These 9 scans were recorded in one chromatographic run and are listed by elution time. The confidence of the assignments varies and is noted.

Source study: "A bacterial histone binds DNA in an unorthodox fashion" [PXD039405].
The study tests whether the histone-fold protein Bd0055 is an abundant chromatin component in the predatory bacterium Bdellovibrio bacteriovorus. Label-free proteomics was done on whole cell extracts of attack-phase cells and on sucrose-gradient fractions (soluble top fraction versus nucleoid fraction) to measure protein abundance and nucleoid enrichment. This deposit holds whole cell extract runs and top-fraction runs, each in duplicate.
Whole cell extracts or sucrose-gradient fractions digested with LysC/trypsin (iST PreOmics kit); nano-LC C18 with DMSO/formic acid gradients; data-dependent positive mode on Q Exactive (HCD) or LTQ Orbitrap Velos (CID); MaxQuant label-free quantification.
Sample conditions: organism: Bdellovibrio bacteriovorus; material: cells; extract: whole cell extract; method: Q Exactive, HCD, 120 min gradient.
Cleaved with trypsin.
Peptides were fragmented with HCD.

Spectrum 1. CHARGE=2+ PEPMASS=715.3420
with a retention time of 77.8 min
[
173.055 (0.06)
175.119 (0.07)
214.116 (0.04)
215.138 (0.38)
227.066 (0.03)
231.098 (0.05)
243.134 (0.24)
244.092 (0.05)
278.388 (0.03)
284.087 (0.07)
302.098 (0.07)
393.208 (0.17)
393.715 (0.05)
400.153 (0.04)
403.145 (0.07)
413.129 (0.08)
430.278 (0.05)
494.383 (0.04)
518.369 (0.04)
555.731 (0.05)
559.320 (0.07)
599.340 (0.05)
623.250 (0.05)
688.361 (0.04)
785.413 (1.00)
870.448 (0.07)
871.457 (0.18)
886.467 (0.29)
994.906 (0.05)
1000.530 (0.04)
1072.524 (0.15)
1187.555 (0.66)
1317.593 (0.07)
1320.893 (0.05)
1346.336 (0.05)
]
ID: LEDMAAAYTAFAR
Assignment confidence: 60%
Fragment matches: y1 175.119; y8 870.448; y10 1072.524; y11 1187.555; b2 243.134; a2 215.138; int(AAA) 214.116

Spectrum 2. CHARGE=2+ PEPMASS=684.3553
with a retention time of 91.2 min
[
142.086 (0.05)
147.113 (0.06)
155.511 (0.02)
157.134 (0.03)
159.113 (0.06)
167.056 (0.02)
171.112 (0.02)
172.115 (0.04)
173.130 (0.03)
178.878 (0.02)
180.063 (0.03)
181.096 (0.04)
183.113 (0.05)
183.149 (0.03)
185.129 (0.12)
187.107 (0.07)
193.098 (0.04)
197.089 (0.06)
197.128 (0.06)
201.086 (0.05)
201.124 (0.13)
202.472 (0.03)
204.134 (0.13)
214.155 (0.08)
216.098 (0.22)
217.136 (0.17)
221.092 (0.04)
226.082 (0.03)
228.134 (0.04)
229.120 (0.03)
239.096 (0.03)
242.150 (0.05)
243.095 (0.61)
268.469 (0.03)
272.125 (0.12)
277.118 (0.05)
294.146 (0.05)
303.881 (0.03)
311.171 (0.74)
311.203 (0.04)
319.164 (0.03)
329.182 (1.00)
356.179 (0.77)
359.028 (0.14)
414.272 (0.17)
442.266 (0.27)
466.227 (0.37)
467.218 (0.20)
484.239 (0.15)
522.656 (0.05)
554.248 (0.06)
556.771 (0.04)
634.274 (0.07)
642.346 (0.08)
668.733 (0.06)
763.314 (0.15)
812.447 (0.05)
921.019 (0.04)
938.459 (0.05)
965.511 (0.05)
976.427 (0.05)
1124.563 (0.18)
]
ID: unassigned

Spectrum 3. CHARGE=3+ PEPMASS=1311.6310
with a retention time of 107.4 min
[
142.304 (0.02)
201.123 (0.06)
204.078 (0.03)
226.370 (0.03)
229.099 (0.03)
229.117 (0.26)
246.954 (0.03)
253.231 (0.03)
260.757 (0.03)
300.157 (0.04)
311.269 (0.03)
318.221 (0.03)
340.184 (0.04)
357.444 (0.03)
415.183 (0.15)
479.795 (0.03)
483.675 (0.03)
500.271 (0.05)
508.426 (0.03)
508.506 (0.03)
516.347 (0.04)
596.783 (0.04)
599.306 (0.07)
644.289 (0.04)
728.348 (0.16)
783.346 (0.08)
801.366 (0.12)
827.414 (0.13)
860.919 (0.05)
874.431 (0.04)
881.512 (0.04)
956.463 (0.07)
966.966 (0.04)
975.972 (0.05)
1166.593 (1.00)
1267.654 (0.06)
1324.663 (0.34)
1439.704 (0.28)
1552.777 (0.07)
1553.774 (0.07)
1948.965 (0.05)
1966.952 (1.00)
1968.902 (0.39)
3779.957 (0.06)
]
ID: not identified

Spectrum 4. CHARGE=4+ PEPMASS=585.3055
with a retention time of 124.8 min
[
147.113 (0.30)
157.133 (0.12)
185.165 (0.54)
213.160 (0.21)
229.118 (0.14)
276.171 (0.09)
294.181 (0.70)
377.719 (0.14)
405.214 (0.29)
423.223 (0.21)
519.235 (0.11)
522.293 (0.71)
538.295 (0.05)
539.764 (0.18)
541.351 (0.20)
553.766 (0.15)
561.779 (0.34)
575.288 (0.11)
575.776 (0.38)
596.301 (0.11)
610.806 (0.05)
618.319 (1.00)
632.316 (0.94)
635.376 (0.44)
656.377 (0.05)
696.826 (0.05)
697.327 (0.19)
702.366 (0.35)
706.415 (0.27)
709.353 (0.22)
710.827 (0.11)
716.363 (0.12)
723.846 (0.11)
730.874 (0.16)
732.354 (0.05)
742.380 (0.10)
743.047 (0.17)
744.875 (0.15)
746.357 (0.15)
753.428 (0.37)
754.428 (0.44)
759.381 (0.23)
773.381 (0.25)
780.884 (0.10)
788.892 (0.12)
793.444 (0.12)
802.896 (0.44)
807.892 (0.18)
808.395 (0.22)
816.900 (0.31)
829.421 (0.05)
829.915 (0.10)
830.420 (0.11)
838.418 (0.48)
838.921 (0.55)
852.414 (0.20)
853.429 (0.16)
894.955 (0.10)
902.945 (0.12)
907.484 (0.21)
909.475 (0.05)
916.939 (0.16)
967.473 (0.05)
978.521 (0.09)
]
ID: unassigned

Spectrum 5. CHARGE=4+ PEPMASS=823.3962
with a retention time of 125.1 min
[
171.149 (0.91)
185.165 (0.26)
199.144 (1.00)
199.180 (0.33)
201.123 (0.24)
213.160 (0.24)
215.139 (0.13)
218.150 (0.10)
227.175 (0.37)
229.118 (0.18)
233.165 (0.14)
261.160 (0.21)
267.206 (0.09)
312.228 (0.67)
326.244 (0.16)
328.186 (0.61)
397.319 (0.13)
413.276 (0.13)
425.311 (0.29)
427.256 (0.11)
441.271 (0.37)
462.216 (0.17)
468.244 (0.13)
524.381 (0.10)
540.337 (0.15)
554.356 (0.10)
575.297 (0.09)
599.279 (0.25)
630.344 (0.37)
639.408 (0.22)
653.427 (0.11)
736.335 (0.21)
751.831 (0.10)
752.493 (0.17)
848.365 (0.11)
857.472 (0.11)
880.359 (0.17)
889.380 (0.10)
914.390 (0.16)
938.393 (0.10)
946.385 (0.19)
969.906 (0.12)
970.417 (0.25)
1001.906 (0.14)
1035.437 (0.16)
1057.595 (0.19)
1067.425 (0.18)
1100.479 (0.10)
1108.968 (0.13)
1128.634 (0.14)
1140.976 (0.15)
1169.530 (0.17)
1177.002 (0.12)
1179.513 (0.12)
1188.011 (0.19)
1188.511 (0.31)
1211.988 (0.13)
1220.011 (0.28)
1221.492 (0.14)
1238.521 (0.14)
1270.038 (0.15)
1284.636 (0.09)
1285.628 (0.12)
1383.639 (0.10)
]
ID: unidentified

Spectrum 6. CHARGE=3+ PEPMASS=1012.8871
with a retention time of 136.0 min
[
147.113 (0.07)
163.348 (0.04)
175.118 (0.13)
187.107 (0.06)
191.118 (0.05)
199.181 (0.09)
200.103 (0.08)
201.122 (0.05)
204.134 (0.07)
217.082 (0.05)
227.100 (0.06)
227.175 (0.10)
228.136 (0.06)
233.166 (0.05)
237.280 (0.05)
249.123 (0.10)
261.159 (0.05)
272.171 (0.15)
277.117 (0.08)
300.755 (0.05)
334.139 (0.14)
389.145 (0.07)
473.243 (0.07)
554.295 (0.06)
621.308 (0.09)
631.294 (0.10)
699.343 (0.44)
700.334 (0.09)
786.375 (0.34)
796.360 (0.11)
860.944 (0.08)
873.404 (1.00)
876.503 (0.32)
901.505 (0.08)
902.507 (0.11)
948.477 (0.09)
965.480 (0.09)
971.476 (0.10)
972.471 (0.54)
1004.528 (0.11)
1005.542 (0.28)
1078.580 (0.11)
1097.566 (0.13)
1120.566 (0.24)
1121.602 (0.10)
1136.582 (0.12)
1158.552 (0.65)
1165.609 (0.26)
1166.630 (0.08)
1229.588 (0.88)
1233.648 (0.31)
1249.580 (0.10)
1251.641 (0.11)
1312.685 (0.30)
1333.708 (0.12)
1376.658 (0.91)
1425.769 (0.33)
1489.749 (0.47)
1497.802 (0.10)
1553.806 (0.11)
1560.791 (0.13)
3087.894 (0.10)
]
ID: unassigned
Seems to contain ions of: FEGMALFAWVSSPENSPR, charge 2, m/z 1012.98; its peaks: y1 175.118; y2 272.171; b2 277.117; b3 334.139; y4 473.243; y6 699.343; y7 786.375; y8 873.404; y9 972.471; y10 1158.552; y11 1229.588; y12 1376.658; y13 1489.749; y14 1560.791

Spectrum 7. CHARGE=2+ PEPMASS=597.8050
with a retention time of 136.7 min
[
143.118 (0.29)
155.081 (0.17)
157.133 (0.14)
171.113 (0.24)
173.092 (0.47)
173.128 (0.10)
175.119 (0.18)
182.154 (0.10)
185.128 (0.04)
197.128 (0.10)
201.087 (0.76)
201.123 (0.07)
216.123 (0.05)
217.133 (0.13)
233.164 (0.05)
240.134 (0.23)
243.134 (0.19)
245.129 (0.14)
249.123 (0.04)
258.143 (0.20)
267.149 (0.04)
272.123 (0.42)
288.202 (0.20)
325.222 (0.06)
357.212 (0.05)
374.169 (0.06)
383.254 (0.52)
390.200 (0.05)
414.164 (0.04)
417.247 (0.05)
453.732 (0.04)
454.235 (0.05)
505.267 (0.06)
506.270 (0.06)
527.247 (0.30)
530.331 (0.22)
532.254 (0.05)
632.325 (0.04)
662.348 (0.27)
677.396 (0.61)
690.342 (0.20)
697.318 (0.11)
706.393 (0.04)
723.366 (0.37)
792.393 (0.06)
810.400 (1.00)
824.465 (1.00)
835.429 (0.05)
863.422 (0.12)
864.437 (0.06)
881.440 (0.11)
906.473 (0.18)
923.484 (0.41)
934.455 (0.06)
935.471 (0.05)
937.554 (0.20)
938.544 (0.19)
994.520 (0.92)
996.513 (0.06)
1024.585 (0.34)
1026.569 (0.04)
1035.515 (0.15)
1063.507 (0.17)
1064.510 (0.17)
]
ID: no reliable match
Seems to contain ions of: GLSLFFLELR, charge 2, m/z 597.85; its peaks: b2 171.113; y1 175.119; b3 258.143; y2 288.202; y3 417.247; y4 530.331; y5 677.396; y6 824.465; y7 937.554; y8 1024.585

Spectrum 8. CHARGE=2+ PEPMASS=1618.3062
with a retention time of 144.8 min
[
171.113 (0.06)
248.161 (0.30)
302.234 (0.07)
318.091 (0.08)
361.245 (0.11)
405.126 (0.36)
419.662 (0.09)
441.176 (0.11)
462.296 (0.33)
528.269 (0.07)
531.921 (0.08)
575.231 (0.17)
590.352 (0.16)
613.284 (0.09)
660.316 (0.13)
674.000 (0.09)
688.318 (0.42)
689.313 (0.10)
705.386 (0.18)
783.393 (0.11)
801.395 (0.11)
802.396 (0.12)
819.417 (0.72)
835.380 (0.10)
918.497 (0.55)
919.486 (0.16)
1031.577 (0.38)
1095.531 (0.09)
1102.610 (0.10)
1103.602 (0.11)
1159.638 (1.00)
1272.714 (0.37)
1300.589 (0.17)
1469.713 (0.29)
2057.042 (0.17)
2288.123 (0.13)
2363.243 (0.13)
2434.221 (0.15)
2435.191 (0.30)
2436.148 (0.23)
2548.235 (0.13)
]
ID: no peptide assigned

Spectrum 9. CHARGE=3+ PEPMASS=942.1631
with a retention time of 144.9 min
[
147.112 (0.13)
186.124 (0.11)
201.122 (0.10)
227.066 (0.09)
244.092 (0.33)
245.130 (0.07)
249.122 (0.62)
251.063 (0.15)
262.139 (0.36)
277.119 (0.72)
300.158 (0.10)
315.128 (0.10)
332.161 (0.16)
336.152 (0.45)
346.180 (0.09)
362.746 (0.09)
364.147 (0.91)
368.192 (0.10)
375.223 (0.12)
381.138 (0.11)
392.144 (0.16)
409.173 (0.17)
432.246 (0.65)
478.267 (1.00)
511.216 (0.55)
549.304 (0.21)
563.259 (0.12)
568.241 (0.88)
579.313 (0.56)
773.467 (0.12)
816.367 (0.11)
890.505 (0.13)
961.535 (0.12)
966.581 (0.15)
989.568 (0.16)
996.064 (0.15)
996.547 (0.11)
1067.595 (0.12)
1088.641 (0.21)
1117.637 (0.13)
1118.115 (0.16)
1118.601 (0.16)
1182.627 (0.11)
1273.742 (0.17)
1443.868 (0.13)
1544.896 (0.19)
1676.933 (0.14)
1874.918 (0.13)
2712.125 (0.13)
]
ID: unknown